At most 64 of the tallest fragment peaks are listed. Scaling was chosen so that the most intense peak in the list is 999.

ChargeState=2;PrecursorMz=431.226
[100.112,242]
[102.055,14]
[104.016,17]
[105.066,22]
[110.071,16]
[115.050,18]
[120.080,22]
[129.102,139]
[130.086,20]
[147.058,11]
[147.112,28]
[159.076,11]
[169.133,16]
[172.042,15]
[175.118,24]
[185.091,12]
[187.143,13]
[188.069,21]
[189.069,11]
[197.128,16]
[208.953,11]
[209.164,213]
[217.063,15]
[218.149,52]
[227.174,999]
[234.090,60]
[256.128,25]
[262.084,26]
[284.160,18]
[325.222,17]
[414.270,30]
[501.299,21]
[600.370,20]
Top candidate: SC(pam)VSPVKA
Match confidence: outside chance
Ion assignments: 218.149 y2 | 234.090 a2 | 262.084 b2 | 414.270 y4 | 501.299 y5 | 600.370 y6

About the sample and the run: Organisms in this study: Mycobacterium tuberculosis and Homo sapiens. Sample conditions: extract: FASP tryptic digest. The enzyme used for digestion was trypsin. Note that the data were acquired on Q Exactive with HCD fragmentation.